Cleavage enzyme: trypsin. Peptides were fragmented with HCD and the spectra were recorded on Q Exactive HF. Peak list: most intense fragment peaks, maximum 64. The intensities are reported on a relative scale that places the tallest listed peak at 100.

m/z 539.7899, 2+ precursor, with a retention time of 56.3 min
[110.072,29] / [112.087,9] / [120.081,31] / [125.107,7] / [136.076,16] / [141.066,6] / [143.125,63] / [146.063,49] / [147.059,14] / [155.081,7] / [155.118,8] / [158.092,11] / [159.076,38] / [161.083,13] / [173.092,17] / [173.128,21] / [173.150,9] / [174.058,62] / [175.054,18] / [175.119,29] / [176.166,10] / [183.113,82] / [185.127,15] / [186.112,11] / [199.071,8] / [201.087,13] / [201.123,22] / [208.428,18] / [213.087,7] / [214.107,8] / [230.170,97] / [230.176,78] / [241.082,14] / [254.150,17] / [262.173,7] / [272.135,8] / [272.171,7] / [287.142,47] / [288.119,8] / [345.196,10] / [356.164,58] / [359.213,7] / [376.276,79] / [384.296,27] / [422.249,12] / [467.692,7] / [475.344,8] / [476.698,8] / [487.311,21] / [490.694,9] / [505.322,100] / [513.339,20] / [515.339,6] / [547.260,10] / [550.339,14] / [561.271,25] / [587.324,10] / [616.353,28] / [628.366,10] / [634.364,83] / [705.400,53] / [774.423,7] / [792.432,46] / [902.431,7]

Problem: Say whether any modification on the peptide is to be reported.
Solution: Yes. Modification(s): acetylation on the N-terminus and a TMT 6/10/11-plex tag on K7.

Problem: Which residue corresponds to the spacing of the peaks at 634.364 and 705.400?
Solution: Gap of 71.036 observed, consistent with residue mass 71.037 for alanine (A).

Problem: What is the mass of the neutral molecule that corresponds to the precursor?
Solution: Multiplying (m/z − 1.00728) by 2 gives a neutral mass of 1077.565 Da.

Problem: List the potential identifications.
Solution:
1. [Acetyl]-MLSAEEK[TMT6plex], 90%

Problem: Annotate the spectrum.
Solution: a1 146.063, b1 174.058, cleaved tag 230.170, b2 287.142, int. SAE 288.119, b3-18 356.164, y1 376.276, y2-18 487.311, y2 505.322, y3-18 616.353, y3 634.364, y4 705.400, y5-18 774.423, y5 792.432

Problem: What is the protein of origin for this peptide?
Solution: Hemoglobin fetal subunit beta (P02081, Bos taurus), residues 1 to 7.